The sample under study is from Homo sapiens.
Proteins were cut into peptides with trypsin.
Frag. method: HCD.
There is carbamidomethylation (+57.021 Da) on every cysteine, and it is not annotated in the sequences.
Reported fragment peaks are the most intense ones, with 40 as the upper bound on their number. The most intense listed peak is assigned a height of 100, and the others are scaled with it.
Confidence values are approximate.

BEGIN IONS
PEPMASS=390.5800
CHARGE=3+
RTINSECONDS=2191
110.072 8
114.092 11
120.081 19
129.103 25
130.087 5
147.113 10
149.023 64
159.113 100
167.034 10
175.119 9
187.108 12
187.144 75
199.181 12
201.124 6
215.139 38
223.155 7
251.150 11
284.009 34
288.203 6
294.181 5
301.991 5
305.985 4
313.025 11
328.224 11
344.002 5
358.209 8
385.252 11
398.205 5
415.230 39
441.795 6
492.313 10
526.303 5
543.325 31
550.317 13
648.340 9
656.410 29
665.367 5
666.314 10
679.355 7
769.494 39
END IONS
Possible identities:
- SVTLLIKGPNK (0.99)
PTMs: none
Bond coverage: 8 of 10
Protein match: T-complex protein 1 subunit zeta (CCT6A, P40227)
Location: 371-381
Peaks accounted for: y1-H2O (129.10) | y1-NH3 (130.09) | y1 (147.11) | a2 (159.11) | b2 (187.11) | internal TL-CO (187.14) | internal VT (201.12) | internal TL (215.14) | internal TLL (328.22) | y3 (358.21) | y7^2+ (385.25) | y4-NH3 (398.21) | y4 (415.23) | y8^2+ (441.80) | y9^2+ (492.31) | y5-NH3 (526.30) | y5 (543.33) | y6 (656.41) | y7 (769.49)